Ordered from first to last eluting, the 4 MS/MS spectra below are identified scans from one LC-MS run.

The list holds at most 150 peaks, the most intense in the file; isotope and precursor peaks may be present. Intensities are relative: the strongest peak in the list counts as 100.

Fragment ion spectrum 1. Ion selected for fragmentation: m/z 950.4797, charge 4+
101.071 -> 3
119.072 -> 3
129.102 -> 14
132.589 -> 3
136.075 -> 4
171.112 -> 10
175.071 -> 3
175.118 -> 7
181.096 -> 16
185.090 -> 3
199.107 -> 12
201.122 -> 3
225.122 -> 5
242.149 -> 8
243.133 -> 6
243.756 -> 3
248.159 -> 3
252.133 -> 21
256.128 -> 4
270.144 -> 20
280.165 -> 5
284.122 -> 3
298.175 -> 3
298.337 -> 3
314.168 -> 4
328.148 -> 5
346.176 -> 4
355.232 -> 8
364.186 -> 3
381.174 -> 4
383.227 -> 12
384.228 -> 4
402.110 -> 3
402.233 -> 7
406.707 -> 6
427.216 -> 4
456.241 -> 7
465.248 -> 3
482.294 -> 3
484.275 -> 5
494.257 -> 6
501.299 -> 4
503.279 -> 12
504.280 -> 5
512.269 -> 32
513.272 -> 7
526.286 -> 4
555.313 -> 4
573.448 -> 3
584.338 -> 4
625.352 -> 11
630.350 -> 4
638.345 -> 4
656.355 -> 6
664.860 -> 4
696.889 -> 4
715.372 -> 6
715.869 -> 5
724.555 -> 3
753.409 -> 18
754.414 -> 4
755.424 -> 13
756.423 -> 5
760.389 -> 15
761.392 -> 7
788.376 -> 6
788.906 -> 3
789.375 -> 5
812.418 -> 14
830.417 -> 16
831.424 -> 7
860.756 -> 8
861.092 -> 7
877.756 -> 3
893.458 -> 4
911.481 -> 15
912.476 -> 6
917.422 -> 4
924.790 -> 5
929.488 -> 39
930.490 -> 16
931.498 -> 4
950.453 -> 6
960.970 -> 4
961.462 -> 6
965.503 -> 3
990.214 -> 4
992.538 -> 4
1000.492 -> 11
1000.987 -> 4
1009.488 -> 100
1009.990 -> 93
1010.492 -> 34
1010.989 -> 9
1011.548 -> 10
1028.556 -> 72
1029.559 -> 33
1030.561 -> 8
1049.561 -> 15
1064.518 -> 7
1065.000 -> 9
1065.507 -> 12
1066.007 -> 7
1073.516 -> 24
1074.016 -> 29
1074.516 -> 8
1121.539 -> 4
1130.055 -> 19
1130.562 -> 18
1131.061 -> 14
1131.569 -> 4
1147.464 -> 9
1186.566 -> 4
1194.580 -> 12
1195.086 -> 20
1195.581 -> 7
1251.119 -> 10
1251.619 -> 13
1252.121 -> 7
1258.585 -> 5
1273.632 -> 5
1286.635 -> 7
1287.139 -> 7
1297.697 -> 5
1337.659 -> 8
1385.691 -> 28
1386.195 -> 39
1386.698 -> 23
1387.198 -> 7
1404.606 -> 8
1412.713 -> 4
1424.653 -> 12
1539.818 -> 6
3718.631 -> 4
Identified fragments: 101.07 -> Q immonium | 171.11 -> int. TP-CO | 175.07 -> b2 | 175.12 -> y1 | 181.10 -> int. TP-H2O | 185.09 -> int. PS | 199.11 -> int. TP | 201.12 -> int. TV | 225.12 -> int. LE-H2O | 242.15 -> int. LQ | 243.13 -> int. LE | 252.13 -> int. PTA-H2O | 256.13 -> b3-H2O | 270.14 -> int. PTA | 280.17 -> int. VPT-H2O | 298.18 -> int. VPT | 314.17 -> int. ALE | 328.15 -> int. TPE | 383.23 -> int. PTAL | 384.23 -> int. PTAL iso1 | 402.23 -> b4 | 406.71 -> b8-H2O²⁺ | 427.22 -> int. PETV | 456.24 -> b9-H2O²⁺ | 465.25 -> b9²⁺ | 484.28 -> int. LELQ | 503.28 -> b5 | 504.28 -> b5 iso1 | 512.27 -> int. PTALE | 513.27 -> int. PTALE iso1 | 526.29 -> int. PETVV | 625.35 -> int. PTALEL | 696.89 -> b14-H2O²⁺ | 715.37 -> y13²⁺ | 715.87 -> y13²⁺ iso1 | 760.39 -> y7 | 761.39 -> y7 iso1 | 812.42 -> b8-H2O | 830.42 -> b8 | 831.42 -> b8 iso1 | 911.48 -> b9-H2O | 912.48 -> b9-H2O iso1 | 929.49 -> b9 | 930.49 -> b9 iso1 | 931.50 -> b9 iso2 | 960.97 -> y18²⁺ | 961.46 -> y18²⁺ iso1 | 1000.49 -> y19-H2O²⁺ | 1000.99 -> y19-H2O²⁺ iso1 | 1009.49 -> y19²⁺ | 1009.99 -> y19²⁺ iso1 | 1010.49 -> y19²⁺ iso2 | 1010.99 -> y19²⁺ iso3 | 1028.56 -> b10 | 1029.56 -> b10 iso1 | 1030.56 -> b10 iso2 | 1064.52 -> y20-H2O²⁺ | 1065.00 -> y20-NH3²⁺ | 1065.51 -> y20-NH3²⁺ iso1 | 1066.01 -> y20-NH3²⁺ iso2 | 1073.52 -> y20²⁺ | 1074.02 -> y20²⁺ iso1 | 1074.52 -> y20²⁺ iso2 | 1121.54 -> y21-NH3²⁺ | 1130.06 -> y21²⁺ | 1130.56 -> y21²⁺ iso1 | 1131.06 -> y21²⁺ iso2 | 1131.57 -> y21²⁺ iso3 | 1194.58 -> y22²⁺ | 1195.09 -> y22²⁺ iso1 | 1195.58 -> y22²⁺ iso2 | 1251.12 -> y23²⁺ | 1251.62 -> y23²⁺ iso1 | 1252.12 -> y23²⁺ iso2 | 1273.63 -> y12 | 1286.64 -> y24²⁺ | 1287.14 -> y24²⁺ iso1 | 1297.70 -> b13 | 1385.69 -> y26²⁺ | 1386.20 -> y26²⁺ iso1 | 1386.70 -> y26²⁺ iso2 | 1387.20 -> y26²⁺ iso3 | 1412.71 -> y13-NH3 | 1539.82 -> b15
Candidate peptides:
1. SSVKTPETVVPTALELQPSTSTDRPVTSEPTSQATR isolated at M+1 [fairly confident, 90%]
Protein: Mediator of DNA damage checkpoint protein 1 (MDC1, Q14676)
Taxon: Homo sapiens
Residues whose order the peaks leave open: V3-K4, P6-T8, P11-T12, S19-D23, P25-E29, P30-T35

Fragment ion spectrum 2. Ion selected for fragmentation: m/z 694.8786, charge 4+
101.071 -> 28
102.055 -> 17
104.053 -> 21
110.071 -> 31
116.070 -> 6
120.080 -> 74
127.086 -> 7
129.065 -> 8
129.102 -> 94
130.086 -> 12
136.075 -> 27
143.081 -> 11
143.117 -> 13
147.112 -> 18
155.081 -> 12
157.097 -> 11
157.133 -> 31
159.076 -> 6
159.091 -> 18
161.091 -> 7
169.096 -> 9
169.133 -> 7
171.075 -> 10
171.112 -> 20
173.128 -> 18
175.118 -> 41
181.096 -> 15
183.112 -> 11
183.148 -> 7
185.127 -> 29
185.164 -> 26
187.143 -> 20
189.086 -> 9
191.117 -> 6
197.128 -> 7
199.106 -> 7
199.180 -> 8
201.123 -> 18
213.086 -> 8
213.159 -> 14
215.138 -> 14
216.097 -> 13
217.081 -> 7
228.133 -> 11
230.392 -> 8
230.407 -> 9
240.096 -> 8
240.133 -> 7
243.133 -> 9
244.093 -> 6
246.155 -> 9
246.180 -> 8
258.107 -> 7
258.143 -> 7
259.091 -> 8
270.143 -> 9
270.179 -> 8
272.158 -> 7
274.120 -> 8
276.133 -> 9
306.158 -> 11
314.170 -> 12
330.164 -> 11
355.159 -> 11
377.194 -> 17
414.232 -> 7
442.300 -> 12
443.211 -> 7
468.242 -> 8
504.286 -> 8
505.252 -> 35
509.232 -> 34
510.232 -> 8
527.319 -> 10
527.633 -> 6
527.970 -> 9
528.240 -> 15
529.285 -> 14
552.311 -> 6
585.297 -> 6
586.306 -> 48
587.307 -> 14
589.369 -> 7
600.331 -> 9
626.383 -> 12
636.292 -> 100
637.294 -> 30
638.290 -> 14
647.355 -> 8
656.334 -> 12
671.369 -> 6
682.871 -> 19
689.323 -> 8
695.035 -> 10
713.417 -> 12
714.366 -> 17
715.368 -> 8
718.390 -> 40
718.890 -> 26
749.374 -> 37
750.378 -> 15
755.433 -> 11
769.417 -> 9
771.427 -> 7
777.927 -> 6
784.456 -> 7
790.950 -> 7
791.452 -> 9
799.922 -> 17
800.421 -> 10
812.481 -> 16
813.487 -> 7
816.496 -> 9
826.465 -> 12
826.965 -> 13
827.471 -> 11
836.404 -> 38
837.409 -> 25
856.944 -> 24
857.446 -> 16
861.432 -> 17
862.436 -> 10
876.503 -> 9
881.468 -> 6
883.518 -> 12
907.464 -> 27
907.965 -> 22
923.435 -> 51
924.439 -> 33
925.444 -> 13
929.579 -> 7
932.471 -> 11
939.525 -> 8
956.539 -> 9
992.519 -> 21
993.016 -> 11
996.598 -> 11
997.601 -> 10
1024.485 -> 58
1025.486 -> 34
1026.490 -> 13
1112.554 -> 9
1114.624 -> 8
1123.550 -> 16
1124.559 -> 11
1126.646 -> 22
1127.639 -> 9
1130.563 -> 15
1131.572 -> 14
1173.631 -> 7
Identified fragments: 101.07 -> Q immonium | 102.06 -> E immonium | 104.05 -> M immonium | 175.12 -> y1 | 185.16 -> a2 | 213.16 -> b2 | 240.13 -> int. SVA-H2O | 258.14 -> int. SVA | 272.16 -> int. AVT | 306.16 -> y2 | 377.19 -> y3 | 414.23 -> int. VKGE | 505.25 -> y4 | 527.32 -> b5 | 527.63 -> b15³⁺ | 527.97 -> b15³⁺ iso1 | 626.38 -> b6 | 636.29 -> y5 | 637.29 -> y5 iso1 | 638.29 -> y5 iso2 | 713.42 -> b7 | 749.37 -> y6 | 750.38 -> y6 iso1 | 755.43 -> b14²⁺ | 790.95 -> b15²⁺ | 791.45 -> b15²⁺ iso1 | 812.48 -> b8 | 813.49 -> b8 iso1 | 826.47 -> b16²⁺ | 826.97 -> b16²⁺ iso1 | 827.47 -> b16²⁺ iso2 | 836.40 -> y7 | 837.41 -> y7 iso1 | 883.52 -> b9 | 923.44 -> y8 | 924.44 -> y8 iso1 | 925.44 -> y8 iso2 | 996.60 -> b10 | 997.60 -> b10 iso1 | 1024.49 -> y9 | 1025.49 -> y9 iso1 | 1026.49 -> y9 iso2 | 1123.55 -> y10 | 1124.56 -> y10 iso1
Candidate peptides:
1. IVKGEVSVALKEQQAAVTSSIMQAMR isolated at M+2 [fairly confident, 85%]
2. IVKGEVSVALKEQQ(+0.98)AAVTSSIMQAMR isolated at M+1 [doubtful, 5%]
3. IVKGEVSVALKEQ(+0.98)QAAVTSSIMQAMR isolated at M+1 [doubtful, 5%]
Deamidation and a 13C precursor both add about 1 Da.
Protein: Enhancer of mRNA-decapping protein 4 (EDC4, Q6P2E9)
Taxon: Homo sapiens
Residues whose order the peaks leave open: I1-V2, K3-E5, K11-Q14

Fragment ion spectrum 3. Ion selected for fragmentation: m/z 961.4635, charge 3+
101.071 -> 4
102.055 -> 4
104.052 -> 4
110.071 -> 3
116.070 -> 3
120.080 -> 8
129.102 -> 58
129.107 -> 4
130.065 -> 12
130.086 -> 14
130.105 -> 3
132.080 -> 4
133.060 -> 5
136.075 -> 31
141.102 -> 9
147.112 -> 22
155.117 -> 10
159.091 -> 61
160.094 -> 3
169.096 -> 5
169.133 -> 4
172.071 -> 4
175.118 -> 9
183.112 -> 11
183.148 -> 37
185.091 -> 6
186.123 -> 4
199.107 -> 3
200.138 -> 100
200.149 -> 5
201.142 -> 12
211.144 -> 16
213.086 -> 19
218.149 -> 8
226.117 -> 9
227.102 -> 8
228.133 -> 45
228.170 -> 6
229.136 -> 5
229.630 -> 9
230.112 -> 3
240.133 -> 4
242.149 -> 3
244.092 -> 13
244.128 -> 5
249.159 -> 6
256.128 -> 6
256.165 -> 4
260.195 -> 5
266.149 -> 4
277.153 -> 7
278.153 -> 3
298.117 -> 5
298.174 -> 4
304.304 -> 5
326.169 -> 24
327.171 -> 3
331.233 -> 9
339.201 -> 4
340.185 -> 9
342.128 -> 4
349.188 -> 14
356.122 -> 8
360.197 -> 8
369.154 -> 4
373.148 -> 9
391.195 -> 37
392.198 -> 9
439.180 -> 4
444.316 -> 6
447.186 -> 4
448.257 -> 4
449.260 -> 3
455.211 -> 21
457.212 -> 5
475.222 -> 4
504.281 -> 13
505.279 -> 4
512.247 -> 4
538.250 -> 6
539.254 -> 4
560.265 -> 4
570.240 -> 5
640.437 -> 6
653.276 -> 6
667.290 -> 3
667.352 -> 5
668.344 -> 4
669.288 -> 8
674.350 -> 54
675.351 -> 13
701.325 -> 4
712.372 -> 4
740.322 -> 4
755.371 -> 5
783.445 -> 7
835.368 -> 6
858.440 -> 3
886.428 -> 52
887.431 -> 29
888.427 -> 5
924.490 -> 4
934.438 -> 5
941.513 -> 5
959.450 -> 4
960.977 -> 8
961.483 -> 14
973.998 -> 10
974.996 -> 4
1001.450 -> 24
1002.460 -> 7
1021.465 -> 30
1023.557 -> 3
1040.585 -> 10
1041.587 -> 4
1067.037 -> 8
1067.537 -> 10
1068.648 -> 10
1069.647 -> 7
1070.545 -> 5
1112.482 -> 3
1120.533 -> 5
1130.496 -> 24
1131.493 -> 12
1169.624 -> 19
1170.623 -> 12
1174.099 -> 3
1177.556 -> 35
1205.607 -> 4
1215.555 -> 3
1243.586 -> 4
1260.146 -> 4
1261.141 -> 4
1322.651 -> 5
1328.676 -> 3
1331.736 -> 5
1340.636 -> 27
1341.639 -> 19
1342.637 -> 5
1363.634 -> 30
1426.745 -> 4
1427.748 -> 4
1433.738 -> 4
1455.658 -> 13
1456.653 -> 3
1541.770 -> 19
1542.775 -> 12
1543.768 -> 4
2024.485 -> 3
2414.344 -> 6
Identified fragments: 102.06 -> E immonium | 104.05 -> M immonium | 129.10 -> y1-H2O | 130.09 -> y1-NH3 | 147.11 -> y1 | 155.12 -> b3-H2O²⁺ | 159.09 -> W immonium | 160.09 -> W immonium iso1 | 200.14 -> y2-H2O | 201.14 -> y2-H2O iso1 | 211.14 -> b2-NH3 | 218.15 -> y2 | 228.17 -> b2 | 326.17 -> int. DPI | 327.17 -> int. DPI iso1 | 340.19 -> int. PIE | 342.13 -> int. EDP | 349.19 -> y3 | 373.15 -> int. WAD | 439.18 -> int. PDPE | 448.26 -> y4 | 455.21 -> int. DPIE | 457.21 -> int. VWGN | 538.25 -> int. PDPEV | 539.25 -> int. PDPEV iso1 | 667.29 -> int. PIEDPD | 667.35 -> b6-NH3 | 668.34 -> b6-NH3 iso1 | 669.29 -> int. PDPEVM | 674.35 -> y6 | 675.35 -> y6 iso1 | 783.45 -> b7 | 886.43 -> y8 | 887.43 -> y8 iso1 | 888.43 -> y8 iso2 | 924.49 -> b9-NH3 | 941.51 -> b9 | 1001.45 -> y9 | 1002.46 -> y9 iso1 | 1021.47 -> y18²⁺ | 1023.56 -> b10-NH3 | 1040.59 -> b10 | 1041.59 -> b10 iso1 | 1112.48 -> y10-H2O | 1130.50 -> y10 | 1131.49 -> y10 iso1 | 1169.62 -> b11 | 1170.62 -> b11 iso1 | 1243.59 -> y11 | 1340.64 -> y12 | 1341.64 -> y12 iso1 | 1342.64 -> y12 iso2 | 1426.75 -> b13 | 1427.75 -> b13 iso1 | 1455.66 -> y13 | 1456.65 -> y13 iso1 | 1541.77 -> b14 | 1542.78 -> b14 iso1 | 1543.77 -> b14 iso2
Candidate peptides:
1. VKVWGNVGTVEWADPIEDPDPEVMAK isolated at M+1 [fairly confident, 90%]
Protein: Heterogeneous nuclear ribonucleoprotein Q (SYNCRIP, O60506)
Taxon: Homo sapiens
Residues whose order the peaks leave open: V1-K2, V3-V7, W12-A13, P19-D20, P21-E22

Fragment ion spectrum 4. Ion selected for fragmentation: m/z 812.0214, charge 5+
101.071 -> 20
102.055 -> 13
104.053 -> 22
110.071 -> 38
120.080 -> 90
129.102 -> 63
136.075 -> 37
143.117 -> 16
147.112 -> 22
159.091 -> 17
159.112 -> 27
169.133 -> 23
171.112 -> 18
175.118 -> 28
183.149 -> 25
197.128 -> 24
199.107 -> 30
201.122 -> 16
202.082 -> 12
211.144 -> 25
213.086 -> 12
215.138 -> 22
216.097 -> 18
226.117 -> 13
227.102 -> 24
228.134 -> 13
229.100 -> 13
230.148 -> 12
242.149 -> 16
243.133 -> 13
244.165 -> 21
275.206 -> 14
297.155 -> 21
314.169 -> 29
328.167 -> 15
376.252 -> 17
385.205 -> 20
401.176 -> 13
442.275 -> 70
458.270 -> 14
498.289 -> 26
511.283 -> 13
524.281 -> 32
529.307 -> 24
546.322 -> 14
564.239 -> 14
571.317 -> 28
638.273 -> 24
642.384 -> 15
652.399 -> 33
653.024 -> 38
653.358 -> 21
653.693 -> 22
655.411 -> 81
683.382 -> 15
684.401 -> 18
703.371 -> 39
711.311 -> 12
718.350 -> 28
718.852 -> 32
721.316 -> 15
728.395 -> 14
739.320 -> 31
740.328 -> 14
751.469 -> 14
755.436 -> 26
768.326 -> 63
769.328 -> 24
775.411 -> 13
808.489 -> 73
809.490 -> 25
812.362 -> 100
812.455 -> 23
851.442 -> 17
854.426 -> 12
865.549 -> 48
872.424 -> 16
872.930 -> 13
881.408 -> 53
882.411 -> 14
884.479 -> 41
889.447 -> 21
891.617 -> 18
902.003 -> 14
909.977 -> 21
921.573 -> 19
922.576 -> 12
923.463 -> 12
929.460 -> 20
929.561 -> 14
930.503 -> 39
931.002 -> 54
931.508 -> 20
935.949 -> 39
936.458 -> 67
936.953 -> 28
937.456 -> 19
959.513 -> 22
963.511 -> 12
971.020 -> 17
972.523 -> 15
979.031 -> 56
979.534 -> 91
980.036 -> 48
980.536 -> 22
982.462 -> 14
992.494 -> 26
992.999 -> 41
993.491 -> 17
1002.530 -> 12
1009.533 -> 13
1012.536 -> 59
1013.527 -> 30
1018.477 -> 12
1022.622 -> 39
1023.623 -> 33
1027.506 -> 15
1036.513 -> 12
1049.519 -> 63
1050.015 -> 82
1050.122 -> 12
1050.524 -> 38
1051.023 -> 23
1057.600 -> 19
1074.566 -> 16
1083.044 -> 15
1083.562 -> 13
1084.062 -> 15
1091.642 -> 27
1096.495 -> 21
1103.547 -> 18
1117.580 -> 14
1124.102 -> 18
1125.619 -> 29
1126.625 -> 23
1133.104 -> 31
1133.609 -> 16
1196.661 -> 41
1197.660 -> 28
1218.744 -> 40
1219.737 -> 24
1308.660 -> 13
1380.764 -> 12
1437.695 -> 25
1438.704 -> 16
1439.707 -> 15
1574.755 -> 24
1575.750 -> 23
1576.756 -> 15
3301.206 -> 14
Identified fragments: 101.07 -> Q immonium | 102.06 -> E immonium | 110.07 -> H immonium | 120.08 -> F immonium | 129.10 -> y1-H2O | 136.08 -> Y immonium | 147.11 -> y1 | 275.21 -> y2 | 297.16 -> int. PAQ | 376.25 -> y3 | 401.18 -> b3 | 524.28 -> int. PAQLN | 564.24 -> b4 | 638.27 -> int. PPVDND | 652.40 -> y5 | 653.02 -> y18³⁺ | 653.36 -> y18³⁺ iso1 | 653.69 -> y18³⁺ iso2 | 711.31 -> b5 | 740.33 -> a6 | 751.47 -> y6 | 768.33 -> b6 | 769.33 -> b6 iso1 | 808.49 -> y7 | 809.49 -> y7 iso1 | 881.41 -> b7 | 882.41 -> b7 iso1 | 921.57 -> y8 | 922.58 -> y8 iso1 | 930.50 -> y17²⁺ | 931.00 -> y17²⁺ iso1 | 931.51 -> y17²⁺ iso2 | 935.95 -> b16²⁺ | 936.46 -> b16²⁺ iso1 | 936.95 -> b16²⁺ iso2 | 937.46 -> b16²⁺ iso3 | 979.03 -> y18²⁺ | 979.53 -> y18²⁺ iso1 | 980.04 -> y18²⁺ iso2 | 980.54 -> y18²⁺ iso3 | 982.46 -> b8 | 992.49 -> b17²⁺ | 993.00 -> b17²⁺ iso1 | 993.49 -> b17²⁺ iso2 | 1022.62 -> y9 | 1023.62 -> y9 iso1 | 1049.52 -> b18²⁺ | 1050.02 -> b18²⁺ iso1 | 1050.52 -> b18²⁺ iso2 | 1051.02 -> b18²⁺ iso3 | 1096.50 -> b9 | 1218.74 -> y11 | 1219.74 -> y11 iso1 | 1308.66 -> b11 | 1437.70 -> b12 | 1438.70 -> b12 iso1 | 1439.71 -> b12 iso2 | 1574.76 -> b13 | 1575.75 -> b13 iso1 | 1576.76 -> b13 iso2
Candidate peptides:
1. REDYFGITNLVEHPAQLNPPVDNDTPVTLGVYLTKK isolated at M+2 [fairly confident, 85%]
2. REDYFGITNLVEHPAQLNPPVDN(+0.98)DTPVTLGVYLTKK isolated at M+1 [doubtful, 10%]
Deamidation and a 13C precursor both add about 1 Da.
Protein: U4/U6 small nuclear ribonucleoprotein Prp3 (PRPF3, O43395)
Taxon: Homo sapiens
Residues whose order the peaks leave open: R1-D3, L10-V11, P14-Q16, P20-T25, P26-V27, Y32-L33

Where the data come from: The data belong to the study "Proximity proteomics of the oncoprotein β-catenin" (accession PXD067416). Organism(s): Homo sapiens. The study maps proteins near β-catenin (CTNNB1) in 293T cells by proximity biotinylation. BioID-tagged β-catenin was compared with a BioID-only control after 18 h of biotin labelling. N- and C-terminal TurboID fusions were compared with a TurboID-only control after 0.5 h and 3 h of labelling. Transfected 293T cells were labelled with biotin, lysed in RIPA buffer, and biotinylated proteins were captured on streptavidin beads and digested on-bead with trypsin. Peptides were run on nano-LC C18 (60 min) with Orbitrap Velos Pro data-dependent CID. Recorded for this sample: strain: HEK293T; material: cells, streptavidin pull-down of biotinylated proteins; treatment: biotin; dose: 500 µM biotin; time: 3 h biotin labelling; medium: DMEM with 10% fetal bovine serum. Peptides were produced with trypsin as the protease. Precursors were fragmented using HCD; instrument: LTQ Orbitrap Velos.